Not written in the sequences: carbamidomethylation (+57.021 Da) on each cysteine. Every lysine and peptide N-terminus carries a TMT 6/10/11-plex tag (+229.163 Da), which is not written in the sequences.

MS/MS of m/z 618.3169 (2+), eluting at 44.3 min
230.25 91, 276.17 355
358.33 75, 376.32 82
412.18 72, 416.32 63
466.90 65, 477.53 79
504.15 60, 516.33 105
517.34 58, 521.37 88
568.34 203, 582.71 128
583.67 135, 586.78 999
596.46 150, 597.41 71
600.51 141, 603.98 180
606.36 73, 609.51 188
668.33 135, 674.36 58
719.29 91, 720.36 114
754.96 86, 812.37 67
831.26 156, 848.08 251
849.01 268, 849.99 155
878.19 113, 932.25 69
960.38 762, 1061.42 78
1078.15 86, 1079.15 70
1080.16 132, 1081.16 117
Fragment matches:
  276.17 y2 +TR
  568.34 y4 +YE
  878.19 y6 +YF
  521.37 b2 +QY
  668.33 b3 +F
  831.26 b4 +Y
  960.38 b5 +E
  1061.42 b6 +T
  504.15 b2-NH3
  609.51 prec-H2O^2+
Rank 1: QYFYETR
Est. probability: 0.99
PTMs: only the fixed ones
Share of listed intensity explained: 34%
Bond coverage: 6 of 6
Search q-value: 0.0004
Species: Homo sapiens

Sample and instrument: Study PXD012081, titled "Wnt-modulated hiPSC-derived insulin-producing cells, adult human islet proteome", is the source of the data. The sample derives from Homo sapiens. The sample: run type: fraction series; material: hiPSC-derived pancreatic endocrine cells and adult pancreatic islets (mixed in TMT pool); extract: basic pH reversed-phase peptide fraction. Digest: trypsin. Which instrument and fragmentation? Orbitrap Fusion and CID. Expect fragment mass errors of up to 0.5 m/z.